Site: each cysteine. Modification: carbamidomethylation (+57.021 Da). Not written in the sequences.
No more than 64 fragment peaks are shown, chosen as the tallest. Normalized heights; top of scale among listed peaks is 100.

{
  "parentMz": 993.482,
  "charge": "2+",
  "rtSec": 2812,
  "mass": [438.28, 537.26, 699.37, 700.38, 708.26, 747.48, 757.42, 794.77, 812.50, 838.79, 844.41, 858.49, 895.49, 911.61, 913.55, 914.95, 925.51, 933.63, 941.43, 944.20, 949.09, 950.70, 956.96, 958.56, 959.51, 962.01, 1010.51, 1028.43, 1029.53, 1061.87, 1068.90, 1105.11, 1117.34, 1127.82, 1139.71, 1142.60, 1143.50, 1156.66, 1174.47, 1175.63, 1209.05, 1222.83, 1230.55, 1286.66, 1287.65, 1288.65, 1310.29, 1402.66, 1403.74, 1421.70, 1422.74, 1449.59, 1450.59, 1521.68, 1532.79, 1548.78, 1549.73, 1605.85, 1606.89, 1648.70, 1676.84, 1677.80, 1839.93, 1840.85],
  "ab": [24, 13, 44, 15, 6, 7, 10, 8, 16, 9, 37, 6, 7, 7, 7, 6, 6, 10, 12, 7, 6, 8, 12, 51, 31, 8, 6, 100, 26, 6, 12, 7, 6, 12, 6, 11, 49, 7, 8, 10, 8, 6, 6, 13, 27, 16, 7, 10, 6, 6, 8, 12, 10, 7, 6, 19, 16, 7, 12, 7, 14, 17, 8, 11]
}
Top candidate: GLAGREDLTDNSGYVGAYK 99%
Elemental formula: C85H132N24O31; Protein: Tubulin polymerization promoting protein family member 2 (TPPP2, A0A8V0YA00); Residues: 141-159; Order taken from the database: G1-E6
Matched peaks: b10 1028.43; y9 958.56; b7 699.37; y8 844.41; y9 M+1 959.51; y12 1287.65; b10 M+1 1029.53; y4 or b5-NH3 438.28; b15 1548.78; b17 M+1 1677.80; b8 812.50; b15 M+1 1549.73; y12 M+1 1288.65; y6 700.38; b17 1676.84; b13 1286.66; y5 or y10^2 537.26; y9-NH3 941.43; b14 1449.59; b11 1142.60; y13 1402.66; y7 757.42; b14 M+1 1450.59; y11 1174.47; b18 1839.93; b9-H2O 895.49; y11-H2O 1156.66; b9 913.55; b16 1605.85; b10-H2O 1010.51; y13 M+1 1403.74; a14 1421.70

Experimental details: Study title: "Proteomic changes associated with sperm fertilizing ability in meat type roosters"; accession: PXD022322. Sample source (organism): Gallus gallus. Protein cleavage by trypsin. Instrument = LTQ Orbitrap Velos. MS2 resolution: low (0.5 m/z tolerance).